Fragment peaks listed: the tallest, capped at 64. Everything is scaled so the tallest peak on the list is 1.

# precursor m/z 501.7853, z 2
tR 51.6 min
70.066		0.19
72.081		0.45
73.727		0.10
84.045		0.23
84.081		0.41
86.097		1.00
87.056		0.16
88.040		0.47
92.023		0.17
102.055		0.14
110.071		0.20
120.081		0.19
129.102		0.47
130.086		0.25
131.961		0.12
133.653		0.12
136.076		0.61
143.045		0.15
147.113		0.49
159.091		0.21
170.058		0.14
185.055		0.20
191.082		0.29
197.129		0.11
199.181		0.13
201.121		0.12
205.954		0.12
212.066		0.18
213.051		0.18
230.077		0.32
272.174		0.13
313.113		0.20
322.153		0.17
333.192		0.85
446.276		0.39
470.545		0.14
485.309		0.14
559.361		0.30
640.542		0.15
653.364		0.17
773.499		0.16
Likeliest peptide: DNTLIIWK (confidence 99%)
Formula: C47H75N11O13; Calculated monoisotopic mass: 1001.5546 Da; Precursor error: +1.5 ppm; Protein's organism: Diaphorina citri; Measured neutral mass: 1001.556 Da
Ions assigned: 86.097 [L/I immonium]; 333.192 [y2]; 147.113 [y1]; 129.102 [y1-18]; 88.040 [a1]; 84.081 [K-17 immonium]; 446.276 [y3]; 230.077 [b2]; 559.361 [y4]; 130.086 [y1-17]; 159.091 [W immonium]; 313.113 [b3-18]; 212.066 [b2-18]; 213.051 [b2-17]; 87.056 [N immonium]; 773.499 [y6]

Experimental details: The biological source of the sample is Diaphorina citri. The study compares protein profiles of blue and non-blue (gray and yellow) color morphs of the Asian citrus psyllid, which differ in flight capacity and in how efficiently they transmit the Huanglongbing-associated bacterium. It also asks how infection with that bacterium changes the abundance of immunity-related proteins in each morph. Peptides were generated by digestion with trypsin. MS used: Q Exactive.